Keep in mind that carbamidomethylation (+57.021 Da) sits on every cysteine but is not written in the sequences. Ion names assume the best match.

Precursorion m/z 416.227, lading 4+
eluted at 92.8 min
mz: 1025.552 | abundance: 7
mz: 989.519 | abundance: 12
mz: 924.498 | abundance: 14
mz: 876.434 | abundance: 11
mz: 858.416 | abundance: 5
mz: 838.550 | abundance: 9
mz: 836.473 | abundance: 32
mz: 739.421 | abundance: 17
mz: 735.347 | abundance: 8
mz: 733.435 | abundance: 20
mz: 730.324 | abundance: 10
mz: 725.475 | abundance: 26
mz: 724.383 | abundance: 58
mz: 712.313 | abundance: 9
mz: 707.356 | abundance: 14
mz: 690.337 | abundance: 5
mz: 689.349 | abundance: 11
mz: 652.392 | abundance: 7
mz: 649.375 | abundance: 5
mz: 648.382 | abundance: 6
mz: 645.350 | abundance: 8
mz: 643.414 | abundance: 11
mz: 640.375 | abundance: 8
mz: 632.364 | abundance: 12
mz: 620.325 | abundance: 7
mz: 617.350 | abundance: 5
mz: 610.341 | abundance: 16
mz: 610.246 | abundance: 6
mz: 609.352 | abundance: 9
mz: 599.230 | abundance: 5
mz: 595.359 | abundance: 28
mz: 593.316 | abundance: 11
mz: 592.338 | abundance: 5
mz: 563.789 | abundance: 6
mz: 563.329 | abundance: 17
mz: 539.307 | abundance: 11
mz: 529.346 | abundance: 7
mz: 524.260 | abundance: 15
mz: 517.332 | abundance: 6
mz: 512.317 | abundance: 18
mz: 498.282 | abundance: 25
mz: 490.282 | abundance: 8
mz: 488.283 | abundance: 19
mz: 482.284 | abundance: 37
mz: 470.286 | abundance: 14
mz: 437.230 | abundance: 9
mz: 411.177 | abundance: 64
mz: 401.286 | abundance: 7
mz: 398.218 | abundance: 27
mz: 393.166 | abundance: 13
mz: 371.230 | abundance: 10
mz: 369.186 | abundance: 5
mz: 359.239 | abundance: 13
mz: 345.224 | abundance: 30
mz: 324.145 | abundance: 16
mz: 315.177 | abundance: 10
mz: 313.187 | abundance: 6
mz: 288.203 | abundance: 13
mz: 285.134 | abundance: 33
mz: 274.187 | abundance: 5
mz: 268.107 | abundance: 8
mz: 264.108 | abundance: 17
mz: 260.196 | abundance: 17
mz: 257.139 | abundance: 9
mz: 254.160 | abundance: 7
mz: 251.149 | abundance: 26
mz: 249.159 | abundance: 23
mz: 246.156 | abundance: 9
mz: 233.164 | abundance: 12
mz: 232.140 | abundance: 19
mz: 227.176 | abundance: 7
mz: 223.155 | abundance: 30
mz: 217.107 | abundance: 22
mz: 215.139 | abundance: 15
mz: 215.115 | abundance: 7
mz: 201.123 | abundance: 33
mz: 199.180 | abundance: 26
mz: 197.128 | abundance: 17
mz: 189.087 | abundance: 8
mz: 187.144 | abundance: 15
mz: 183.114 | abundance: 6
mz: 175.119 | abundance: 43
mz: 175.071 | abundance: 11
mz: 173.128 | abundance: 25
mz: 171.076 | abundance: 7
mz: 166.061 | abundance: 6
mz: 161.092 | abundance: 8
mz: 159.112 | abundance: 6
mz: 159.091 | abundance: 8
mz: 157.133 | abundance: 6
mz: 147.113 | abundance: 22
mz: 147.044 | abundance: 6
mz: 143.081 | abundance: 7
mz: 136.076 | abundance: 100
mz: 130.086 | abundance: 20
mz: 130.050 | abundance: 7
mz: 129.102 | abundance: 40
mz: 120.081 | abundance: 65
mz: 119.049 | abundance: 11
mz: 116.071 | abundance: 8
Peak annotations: 175.119 -> y1, 232.140 -> y2, 345.224 -> y3, 482.284 -> y4, 610.341 -> y5, 724.383 -> y6, 924.498 -> y8, 1025.552 -> y9, 411.177 -> b3, 524.260 -> b4, 215.115 -> y2-17, 593.316 -> y5-17, 707.356 -> y6-17, 617.350 -> y11-18^2+, 393.166 -> b3-18, 437.230 -> int. WHI, 159.091 -> imm. W
Peptide matches:
1. SWHIITSINQHLGR, probability 99%
Formula: C74H116N24O20
Matched intensity: 23%
Bonds covered: 10 of 13
Measured neutral mass: 1660.879 Da

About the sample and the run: Taxonomy: Schistosoma mansoni. enzyme=trypsin.